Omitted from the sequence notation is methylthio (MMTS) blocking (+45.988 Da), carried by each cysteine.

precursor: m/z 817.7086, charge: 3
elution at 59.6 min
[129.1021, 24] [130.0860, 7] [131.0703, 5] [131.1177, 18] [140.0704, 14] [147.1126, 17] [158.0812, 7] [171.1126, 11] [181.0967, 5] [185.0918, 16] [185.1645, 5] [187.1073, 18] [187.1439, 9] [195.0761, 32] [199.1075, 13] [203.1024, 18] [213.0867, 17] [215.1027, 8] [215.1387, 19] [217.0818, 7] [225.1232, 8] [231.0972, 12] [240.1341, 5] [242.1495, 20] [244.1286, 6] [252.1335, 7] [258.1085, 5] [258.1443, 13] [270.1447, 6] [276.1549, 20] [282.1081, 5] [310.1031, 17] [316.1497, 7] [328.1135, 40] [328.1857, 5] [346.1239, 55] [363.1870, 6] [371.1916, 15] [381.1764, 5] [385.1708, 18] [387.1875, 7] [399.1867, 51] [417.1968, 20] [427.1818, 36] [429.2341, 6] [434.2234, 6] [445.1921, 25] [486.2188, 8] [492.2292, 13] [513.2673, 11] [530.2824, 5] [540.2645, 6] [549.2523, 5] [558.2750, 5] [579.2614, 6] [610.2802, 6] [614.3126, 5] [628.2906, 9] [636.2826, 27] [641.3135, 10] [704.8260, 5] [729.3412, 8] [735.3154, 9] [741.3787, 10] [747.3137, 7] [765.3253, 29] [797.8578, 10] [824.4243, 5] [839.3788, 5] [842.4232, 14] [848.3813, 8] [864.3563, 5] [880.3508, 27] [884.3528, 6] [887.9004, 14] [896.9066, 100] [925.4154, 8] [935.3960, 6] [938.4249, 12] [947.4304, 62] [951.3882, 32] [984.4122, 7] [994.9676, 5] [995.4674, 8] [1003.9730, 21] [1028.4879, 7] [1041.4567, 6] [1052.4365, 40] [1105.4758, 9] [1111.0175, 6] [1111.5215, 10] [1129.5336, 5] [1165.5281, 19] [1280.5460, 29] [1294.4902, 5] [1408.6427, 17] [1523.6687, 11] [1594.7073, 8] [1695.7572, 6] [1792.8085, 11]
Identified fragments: 147.1126 y1+ +K; 276.1549 y2+ +E; 203.1024 y3++ +E; 492.2292 y4+ +S; 579.2614 y5+ +S; 636.2826 y6+ +G; 765.3253 y7+ +E; 880.3508 y8+ +D; 951.3882 y9+ +A; 1052.4365 y10+ +T; 1165.5281 y11+ +L; 1280.5460 y12+ +D; 1408.6427 y13+ +K; 704.8260 y13++; 1523.6687 y14+ +D; 1594.7073 y15+ +A; 797.8578 y15++; 1695.7572 y16+ +T; 848.3813 y16++; 1792.8085 y17+ +P; 896.9066 y17++; 947.4304 y18++ +T; 1003.9730 y19++ +I; 1111.0175 y21++ +DV; 231.0972 b2+ +ET; 346.1239 b3+ +D; 445.1921 b4+ +V; 558.2750 b5+ +I; 129.1021 y1-H2O+; 130.0860 y1-NH3+; 258.1443 y2-H2O+; 387.1875 y3-H2O+; 747.3137 y7-H2O+; 839.3788 y16-H2O++; 887.9004 y17-H2O++; 938.4249 y18-H2O++; 994.9676 y19-H2O++; 995.4674 y19-NH3++; 213.0867 b2-H2O+; 328.1135 b3-H2O+; 427.1818 b4-H2O+; 540.2645 b5-H2O+; 641.3135 b6-H2O+; 417.1968 a4+; 530.2824 a5+; 171.1126 TP-CO internal; 181.0967 TP-H2O internal; 187.1073 DV-CO internal; 187.1439 IT-CO internal; 199.1075 TP internal; 215.1027 DV internal; 215.1387 IT internal; 217.0818 TD internal; 244.1286 DK internal; 252.1335 PTA-H2O internal; 270.1447 PTA internal; 316.1497 TDV internal; 328.1857 DVI internal; 385.1708 PTAD internal; 429.2341 TDVI internal; 513.2673 PTADK internal; 628.2906 PTADKD internal; 1111.5215 y21++ iso1
Rank 1: ETDVITPTADKDLTADEGSSEEK
Confidence in the match: 99%
Alternatives: -
Mods: none
Precursor mass error: -5.9 ppm
Matched intensity: 74%
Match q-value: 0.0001
Residues whose order the peaks leave open: E1-T2
Looks chimeric with: LQELSLTEDKEDDAEGEDASEK (3+), giving 242.1495 b2+; 363.1870 y3+; 371.1916 b3+; 434.2234 y4+; 549.2523 y5+; 735.3154 y7+; 864.3563 y8+; 935.3960 y9+; 1294.4902 y12+

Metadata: The sample was taken from Marchantia polymorpha. Proteins were digested with trypsin. Setup: Orbitrap Exploris 480, HCD.